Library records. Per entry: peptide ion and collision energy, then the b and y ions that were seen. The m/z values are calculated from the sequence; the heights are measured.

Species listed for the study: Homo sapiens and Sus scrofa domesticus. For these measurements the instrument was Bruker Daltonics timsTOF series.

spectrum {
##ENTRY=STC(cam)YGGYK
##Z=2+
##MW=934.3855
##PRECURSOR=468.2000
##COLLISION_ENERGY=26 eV
m/z        I          label
================================
310.176    100        y2+
367.198    60         y3+
424.219    62         y4+
587.282    88         y5+
747.313    81         y6+
789.287    62         b7+
}

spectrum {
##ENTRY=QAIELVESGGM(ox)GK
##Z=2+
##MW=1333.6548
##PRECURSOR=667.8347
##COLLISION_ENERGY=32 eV
m/z        I          label
================================
465.213    100        y5+
555.314    64         b5+
681.287    64         y7+
780.356    47         y8+
870.457    43         b8+
1022.482   62         y10+
}

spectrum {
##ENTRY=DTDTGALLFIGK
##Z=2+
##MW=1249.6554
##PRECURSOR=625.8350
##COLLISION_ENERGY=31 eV
m/z        I          label
================================
217.082    66         b2+
317.218    73         y3+
332.109    42         b3+
433.157    100        b4+
464.287    38         y4+
490.178    54         b5+
561.215    99         b6+
577.371    19         y5+
674.299    77         b7+
690.455    59         y6+
761.492    31         y7+
787.383    44         b8+
818.513    80         y8+
919.561    63         y9+
934.452    45         b9+
1034.588   72         y10+
1047.536   46         b10+
}

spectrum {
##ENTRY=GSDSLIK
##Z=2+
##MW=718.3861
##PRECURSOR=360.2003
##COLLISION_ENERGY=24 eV
m/z        I          label
================================
260.197    19         y2+
373.281    26         y3+
460.313    37         y4+
575.340    100        y5+
662.372    21         y6+
}

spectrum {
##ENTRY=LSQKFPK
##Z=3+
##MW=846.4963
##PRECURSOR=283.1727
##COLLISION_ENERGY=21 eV
m/z        I          label
================================
244.166    100        y2+
391.234    93         y3+
457.277    32         b4+
519.329    43         y4+
647.388    33         y5+
}

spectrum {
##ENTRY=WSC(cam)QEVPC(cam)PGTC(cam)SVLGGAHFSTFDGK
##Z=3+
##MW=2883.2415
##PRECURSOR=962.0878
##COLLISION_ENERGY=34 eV
m/z        I          label
================================
562.208    75         b4+
691.250    17         b5+
790.319    80         b6+
870.904    68         y17++
887.372    47         b7+
919.431    59         y18++
999.446    17         y19++
1047.972   81         y20++
1097.506   100        y21++
1123.517   21         y11+
}